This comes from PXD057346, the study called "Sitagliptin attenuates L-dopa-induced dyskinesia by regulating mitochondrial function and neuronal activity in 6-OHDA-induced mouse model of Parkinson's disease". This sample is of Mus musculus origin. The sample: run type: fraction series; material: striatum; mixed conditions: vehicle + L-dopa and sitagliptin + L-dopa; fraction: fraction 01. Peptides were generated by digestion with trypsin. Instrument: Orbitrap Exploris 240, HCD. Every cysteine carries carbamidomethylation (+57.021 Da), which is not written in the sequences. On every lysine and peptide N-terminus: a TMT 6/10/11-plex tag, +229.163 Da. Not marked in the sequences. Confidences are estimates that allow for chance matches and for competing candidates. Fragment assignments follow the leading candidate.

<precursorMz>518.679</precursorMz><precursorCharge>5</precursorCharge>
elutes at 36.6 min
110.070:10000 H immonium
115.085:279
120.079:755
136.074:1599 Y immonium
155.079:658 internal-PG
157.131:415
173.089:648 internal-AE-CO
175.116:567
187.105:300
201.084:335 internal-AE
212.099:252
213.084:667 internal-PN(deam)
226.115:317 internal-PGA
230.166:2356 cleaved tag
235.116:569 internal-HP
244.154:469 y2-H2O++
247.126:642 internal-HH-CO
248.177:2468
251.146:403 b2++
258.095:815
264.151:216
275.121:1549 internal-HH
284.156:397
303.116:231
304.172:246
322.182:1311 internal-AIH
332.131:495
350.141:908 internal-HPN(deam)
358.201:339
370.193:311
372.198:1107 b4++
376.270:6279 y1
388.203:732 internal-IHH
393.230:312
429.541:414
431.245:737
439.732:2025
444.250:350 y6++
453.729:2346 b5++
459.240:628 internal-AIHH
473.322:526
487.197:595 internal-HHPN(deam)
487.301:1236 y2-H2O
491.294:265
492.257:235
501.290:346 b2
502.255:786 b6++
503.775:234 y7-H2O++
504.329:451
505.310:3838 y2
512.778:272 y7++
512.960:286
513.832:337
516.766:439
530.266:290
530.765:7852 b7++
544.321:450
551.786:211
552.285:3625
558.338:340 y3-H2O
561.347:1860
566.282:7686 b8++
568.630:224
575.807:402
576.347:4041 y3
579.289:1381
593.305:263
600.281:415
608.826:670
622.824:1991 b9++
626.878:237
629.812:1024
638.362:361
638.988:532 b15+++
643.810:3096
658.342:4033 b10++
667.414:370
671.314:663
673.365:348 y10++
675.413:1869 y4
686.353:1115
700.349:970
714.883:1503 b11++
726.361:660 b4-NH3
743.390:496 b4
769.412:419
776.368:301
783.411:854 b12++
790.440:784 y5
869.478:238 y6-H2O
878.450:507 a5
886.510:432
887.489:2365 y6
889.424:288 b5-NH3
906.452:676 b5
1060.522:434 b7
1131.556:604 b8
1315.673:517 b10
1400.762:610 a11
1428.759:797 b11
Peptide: RDQNYPGAIAIHHPN(deam)VAEK (confidence 99%)
PTMs: deamidation on N15; Chemical formula: C109[13C]8H183N31[15N]2O33; Monoisotopic mass: 2588.3865 Da; Taxon: Achromobacter lyticus; Residues the ladder does not order: R1-D2, Q3-N4